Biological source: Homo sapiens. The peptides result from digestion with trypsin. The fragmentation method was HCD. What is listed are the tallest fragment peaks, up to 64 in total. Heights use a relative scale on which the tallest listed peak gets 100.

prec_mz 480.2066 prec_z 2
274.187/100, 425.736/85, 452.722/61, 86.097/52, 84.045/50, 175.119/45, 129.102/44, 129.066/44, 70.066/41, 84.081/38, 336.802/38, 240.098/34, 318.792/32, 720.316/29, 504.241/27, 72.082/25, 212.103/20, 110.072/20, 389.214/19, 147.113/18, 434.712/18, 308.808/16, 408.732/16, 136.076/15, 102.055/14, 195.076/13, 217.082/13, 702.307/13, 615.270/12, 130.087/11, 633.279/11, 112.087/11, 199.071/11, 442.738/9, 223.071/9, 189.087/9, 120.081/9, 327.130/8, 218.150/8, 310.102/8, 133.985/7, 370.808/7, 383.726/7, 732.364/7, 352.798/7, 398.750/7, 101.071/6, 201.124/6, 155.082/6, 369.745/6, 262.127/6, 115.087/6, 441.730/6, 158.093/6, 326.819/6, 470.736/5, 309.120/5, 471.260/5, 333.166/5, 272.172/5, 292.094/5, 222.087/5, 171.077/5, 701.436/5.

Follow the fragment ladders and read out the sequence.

Precursor neutral mass is 958.399 Da (m/z 480.2066, charge state 2+).

y series, C-terminal end first, starting from the mass of water plus a proton (19.018):
y1 175.119: +156.101 = R
y2 274.187: +99.068 = V
y3 389.214: +115.027 = D
y4 504.241: +115.027 = D
y5 633.279: +129.038 = E
y6 720.316: +87.037 = S
Going from the last y ion to the whole peptide (MH+): 239.09 = an unread stretch

Start at 1.007 (a proton) and follow the b series from the N-terminus:
b 240.098: +239.091 = an unread stretch
b 327.130: +87.032 = S

Result: [gap 239.091]SEDDVR, incomplete where a mass is shown.

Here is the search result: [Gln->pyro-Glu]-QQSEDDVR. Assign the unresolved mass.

239.091 = [Gln->pyro-Glu]-QQ (calculated 239.091)
Total: 958.399 Da calculated, 958.399 Da from the precursor.

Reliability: 0.99
Identified fragments: 72.082 [immonium V], 84.045 [a1], 101.071 [immonium Q], 102.055 [immonium E], 112.087 [immonium R-NH3], 158.093 [y1-NH3], 175.119 [y1], 212.103 [a2], 222.087 [b2-H2O], 223.071 [b2-NH3], 240.098 [b2], 274.187 [y2], 309.120 [b3-H2O], 310.102 [b3-NH3], 327.130 [b3], 389.214 [y3], 504.241 [y4], 615.270 [y5-H2O], 633.279 [y5], 702.307 [y6-H2O], 720.316 [y6]